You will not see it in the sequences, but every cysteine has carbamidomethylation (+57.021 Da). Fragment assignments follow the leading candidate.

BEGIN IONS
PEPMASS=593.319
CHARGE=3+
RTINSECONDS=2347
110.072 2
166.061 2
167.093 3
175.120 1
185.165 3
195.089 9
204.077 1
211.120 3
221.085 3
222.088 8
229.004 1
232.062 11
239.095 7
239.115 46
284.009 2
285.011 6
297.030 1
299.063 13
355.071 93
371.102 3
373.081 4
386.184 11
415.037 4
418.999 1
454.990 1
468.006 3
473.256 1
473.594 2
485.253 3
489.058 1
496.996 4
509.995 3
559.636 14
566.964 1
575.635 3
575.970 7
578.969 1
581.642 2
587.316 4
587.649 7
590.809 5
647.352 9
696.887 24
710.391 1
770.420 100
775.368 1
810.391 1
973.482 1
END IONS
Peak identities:
- y1 +R, 175.120
- y9 2+, 590.809
- y10 2+ +I, 647.352
- y11 2+ +V, 696.887
- y12 2+ +F, 770.420
- y13 3+ +H, 559.636
- b2 +TH, 239.115
- b3 +F, 386.184
- b4 +V, 485.253
- a2, 211.120
- p-H2O 3+, 587.316
- p-NH3 3+, 587.649
- imm H, 110.072
Top hit: THFVISTYREQLQR 90%
PTMs: none | Calculated mass: 1776.9271 Da | Backbone bonds with an ion: 6 of 13 | From protein: Uncharacterized protein C5orf34 (C5orf34, Q96MH7) | Residues: 57-70 | Protein's organism: Homo sapiens | Precursor neutral mass: 1776.935 Da | Stretches of unproven order: S6-Q13

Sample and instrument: The origin of the sample is Homo sapiens. The enzyme used for digestion was trypsin. Fragmentation mode: HCD.